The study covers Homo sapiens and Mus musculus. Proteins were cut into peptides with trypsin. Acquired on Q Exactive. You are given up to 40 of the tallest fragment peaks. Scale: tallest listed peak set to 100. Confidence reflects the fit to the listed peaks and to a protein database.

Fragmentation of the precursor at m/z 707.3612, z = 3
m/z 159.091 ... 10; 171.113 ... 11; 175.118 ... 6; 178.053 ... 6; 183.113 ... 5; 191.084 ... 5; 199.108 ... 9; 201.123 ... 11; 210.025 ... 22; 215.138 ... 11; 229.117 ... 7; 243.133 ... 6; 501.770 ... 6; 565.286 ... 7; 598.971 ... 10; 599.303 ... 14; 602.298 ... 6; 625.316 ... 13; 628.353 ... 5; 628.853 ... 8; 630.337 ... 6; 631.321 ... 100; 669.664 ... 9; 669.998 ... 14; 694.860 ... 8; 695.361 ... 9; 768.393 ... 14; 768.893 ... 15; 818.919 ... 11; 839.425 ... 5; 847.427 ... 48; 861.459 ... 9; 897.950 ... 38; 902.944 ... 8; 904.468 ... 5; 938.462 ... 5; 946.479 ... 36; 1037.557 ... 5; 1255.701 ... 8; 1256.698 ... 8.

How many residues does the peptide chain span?
The peptide has 19 residues.

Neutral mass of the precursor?
It comes to 2119.062 Da, via (m/z − 1.00728) × 3.

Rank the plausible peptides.
LDPTGTFEKEMIGRIPCGR
How sure: 99%
Close rivals: none in contention

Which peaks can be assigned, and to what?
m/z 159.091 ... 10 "none"; 171.113 ... 11 "none"; 175.118 ... 6 "y1"; 178.053 ... 6 "none"; 183.113 ... 5 "none"; 191.084 ... 5 "none"; 199.108 ... 9 "none"; 201.123 ... 11 "a2"; 210.025 ... 22 "none"; 215.138 ... 11 "none"; 229.117 ... 7 "b2"; 243.133 ... 6 "none"; 501.770 ... 6 "y9^2+"; 565.286 ... 7 "none"; 598.971 ... 10 "y16^3+"; 599.303 ... 14 "y16^3+ isotope"; 602.298 ... 6 "none"; 625.316 ... 13 "none"; 628.353 ... 5 "none"; 628.853 ... 8 "none"; 630.337 ... 6 "y11^2+"; 631.321 ... 100 "y17^3+"; 669.664 ... 9 "y18^3+"; 669.998 ... 14 "y18^3+ isotope"; 694.860 ... 8 "y12^2+"; 695.361 ... 9 "y12^2+ isotope"; 768.393 ... 14 "y13^2+"; 768.893 ... 15 "y13^2+ isotope"; 818.919 ... 11 "y14^2+"; 839.425 ... 5 "none"; 847.427 ... 48 "y15^2+"; 861.459 ... 9 "none"; 897.950 ... 38 "y16^2+"; 902.944 ... 8 "none"; 904.468 ... 5 "none"; 938.462 ... 5 "none"; 946.479 ... 36 "y17^2+"; 1037.557 ... 5 "none"; 1255.701 ... 8 "none"; 1256.698 ... 8 "none".